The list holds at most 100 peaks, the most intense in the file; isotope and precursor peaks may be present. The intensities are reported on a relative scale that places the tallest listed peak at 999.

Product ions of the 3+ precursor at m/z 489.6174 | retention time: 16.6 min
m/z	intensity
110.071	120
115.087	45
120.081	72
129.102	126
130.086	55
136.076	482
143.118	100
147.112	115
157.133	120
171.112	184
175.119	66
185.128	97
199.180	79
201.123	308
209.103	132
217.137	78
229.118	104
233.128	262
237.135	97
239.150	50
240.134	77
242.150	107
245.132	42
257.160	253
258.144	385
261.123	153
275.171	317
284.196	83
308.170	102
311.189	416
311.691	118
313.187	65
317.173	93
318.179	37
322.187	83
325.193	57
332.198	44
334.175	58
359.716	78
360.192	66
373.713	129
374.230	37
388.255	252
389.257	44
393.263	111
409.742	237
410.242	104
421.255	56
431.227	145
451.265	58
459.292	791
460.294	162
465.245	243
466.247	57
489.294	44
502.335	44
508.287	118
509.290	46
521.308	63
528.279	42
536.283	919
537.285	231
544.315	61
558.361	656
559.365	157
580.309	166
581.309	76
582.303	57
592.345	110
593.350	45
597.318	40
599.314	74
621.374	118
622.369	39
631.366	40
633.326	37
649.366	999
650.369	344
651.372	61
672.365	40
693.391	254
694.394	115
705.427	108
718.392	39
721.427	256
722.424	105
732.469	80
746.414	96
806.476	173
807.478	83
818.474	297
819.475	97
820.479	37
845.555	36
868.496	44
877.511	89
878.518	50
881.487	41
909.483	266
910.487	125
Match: DLVHAIPYVAIQK (firm)
PTMs: none
Monoisotopic mass: 1465.8293 Da
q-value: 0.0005
Observed mass: 1465.830 Da
Order taken from the database: D1-L2, V3-H4
Peak labels: immonium H 110.071, y1-H2O 129.102, y1-NH3 130.086, immonium Y 136.076, int(VA-CO) 143.118, y1 147.112, int(AI-CO) 157.133, int(VA) 171.112, int(AI) 185.128, a2 201.123, int(HA) 209.103, b2 229.118, b4 2+ 233.128, int(VH) 237.135, int(IQ) 242.150, y2-H2O 257.160, y2-NH3 258.144, int(PY) 261.123, y2 275.171, int(VAI) 284.196, int(VHA) 308.170, int(AIQ) 313.187, int(HAI) 322.187, int(YVA) 334.175, int(PYV) 360.192, b7 2+ 373.713, y3 388.255, y3 M+1 389.257, y7 2+ 409.742, y7 2+ M+1 410.242, int(LVHA) 421.255, int(PYVA) 431.227, y4 459.292, y4 M+1 460.294, b4 465.245, b4 M+1 466.247, a5 508.287, a5 M+1 509.290, b5 536.283, b5 M+1 537.285, int(PYVAI) 544.315, y5 558.361, y5 M+1 559.365, a6 621.374, b6 649.366, b6 M+1 650.369, b6 M+2 651.372, y6 721.427, y6 M+1 722.424, b7 746.414, y7 818.474, y7 M+1 819.475, y7 M+2 820.479, a8 881.487, b8 909.483, b8 M+1 910.487

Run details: Environmental isolates cultivated from high-altitude Andean lakes were identified by tandem mass spectrometry proteotyping and compared with 16S rRNA gene sequencing. This dataset holds the shotgun proteome of isolate SS13, a potential new genus related to Chromatiaceae/Alteromonadaceae, searched against a Rheinheimera pan-proteome and its own genome-derived database. Sample details: organism: unclassified Chromatiaceae bacterium; strain: isolate SS13; material: cells. The proteins underwent trypsin digestion. Measurements were performed with Q Exactive HF as the instrument.